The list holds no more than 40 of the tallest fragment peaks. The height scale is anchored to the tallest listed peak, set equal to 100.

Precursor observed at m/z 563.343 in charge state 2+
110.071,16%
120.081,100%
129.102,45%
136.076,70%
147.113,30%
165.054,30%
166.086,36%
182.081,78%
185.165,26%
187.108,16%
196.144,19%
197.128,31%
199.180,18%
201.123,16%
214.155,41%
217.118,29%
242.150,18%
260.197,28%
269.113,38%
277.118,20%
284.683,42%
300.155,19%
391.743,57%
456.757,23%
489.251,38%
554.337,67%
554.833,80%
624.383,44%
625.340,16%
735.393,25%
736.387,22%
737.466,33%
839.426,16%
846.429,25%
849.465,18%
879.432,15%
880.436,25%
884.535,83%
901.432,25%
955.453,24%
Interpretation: QLFINHILK - secure, 99%
Mods: none | Chemical formula: C54H88N14O12 | Theoretical neutral mass: 1124.6706 Da | Share of listed intensity explained: 45% | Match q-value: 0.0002 | Protein: Oxysterol-binding protein-related protein 5 (OSBPL5, Q9H0X9) | Position in protein: 871-879 | Species: Homo sapiens | Order not fixed by the main ion series: Q1-L2, N5-I7
Labelled peaks:
110.071,16% <imm. H>
120.081,100% <imm. F>
129.102,45% <y1-H2O+>
136.076,70% <n/a>
147.113,30% <y1+>
165.054,30% <n/a>
166.086,36% <n/a>
182.081,78% <n/a>
185.165,26% <n/a>
187.108,16% <n/a>
196.144,19% <n/a>
197.128,31% <n/a>
199.180,18% <n/a>
201.123,16% <n/a>
214.155,41% <a2+>
217.118,29% <n/a>
242.150,18% <b2+>
260.197,28% <y2+>
269.113,38% <n/a>
277.118,20% <n/a>
284.683,42% <n/a>
300.155,19% <n/a>
391.743,57% <n/a>
456.757,23% <n/a>
489.251,38% <n/a>
554.337,67% <prec-H2O++>
554.833,80% <prec-NH3++>
624.383,44% <y5+>
625.340,16% <n/a>
735.393,25% <b6-H2O+>
736.387,22% <n/a>
737.466,33% <y6+>
839.426,16% <n/a>
846.429,25% <n/a>
849.465,18% <b7-NH3+>
879.432,15% <n/a>
880.436,25% <n/a>
884.535,83% <y7+>
901.432,25% <n/a>
955.453,24% <n/a>

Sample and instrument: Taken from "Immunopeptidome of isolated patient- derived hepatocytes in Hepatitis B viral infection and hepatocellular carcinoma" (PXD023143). The origin of the sample is Homo sapiens. Conditions of this sample: extract: HLA-I bound peptides (immunoprecipitation). Enzyme: none (no digestion step). Acquired on Orbitrap Fusion Lumos with HCD.